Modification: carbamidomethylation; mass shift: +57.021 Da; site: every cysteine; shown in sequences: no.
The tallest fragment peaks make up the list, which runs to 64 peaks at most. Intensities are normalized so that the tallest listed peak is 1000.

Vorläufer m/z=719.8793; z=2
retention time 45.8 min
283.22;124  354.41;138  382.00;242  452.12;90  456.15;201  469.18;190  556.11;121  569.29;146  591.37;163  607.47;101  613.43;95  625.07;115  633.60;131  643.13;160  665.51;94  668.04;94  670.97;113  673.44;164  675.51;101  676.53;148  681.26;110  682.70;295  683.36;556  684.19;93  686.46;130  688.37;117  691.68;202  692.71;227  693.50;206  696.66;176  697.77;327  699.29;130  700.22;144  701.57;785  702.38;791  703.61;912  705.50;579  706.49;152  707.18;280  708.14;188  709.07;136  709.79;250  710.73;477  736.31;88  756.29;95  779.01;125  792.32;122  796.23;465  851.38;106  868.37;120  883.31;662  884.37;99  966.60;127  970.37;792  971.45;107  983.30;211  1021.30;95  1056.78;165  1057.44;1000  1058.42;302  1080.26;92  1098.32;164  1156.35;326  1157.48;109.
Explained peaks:
456.15 → y4+
569.29 → y5+
683.36 → y6+
796.23 → y7+
883.31 → y8+
970.37 → y9+
1057.44 → y10+
1156.35 → y11+
382.00 → b4+
469.18 → b5+
556.11 → b6+
643.13 → b7+
756.29 → b8+
983.30 → b10+
1098.32 → b11+
452.12 → b5-NH3+
625.07 → b7-H2O+
710.73 → precursor-H2O++
684.19 → y6+ iso1
884.37 → y8+ iso1
971.45 → y9+ iso1
1058.42 → y10+ iso1
1157.48 → y11+ iso1
Rank 1: GPQVSSSLNLDTSK(+6.02) (confidence 0.99)
Mods: a heavy SILAC label on K14; Formula: C53[13C]6H101N17O24; Precursor mass error: +2.3 ppm; From protein: AHNAK nucleoprotein (Ahnak, E9Q616); Protein's organism: Mus musculus; Neutral mass: 1437.744 Da; Order not fixed by the main ion series: G1-Q3, T12-K14

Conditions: Sample species: Mus musculus. Sample conditions: strain: TtT/GF; material: cultured cells; silac mix: vehicle (light) and SB431542 TGFβ receptor I inhibitor (heavy); fraction: fraction 14. The protease here was trypsin. What were the spectra measured on? LTQ Orbitrap. Fragment m/z values are accurate only to about 0.5.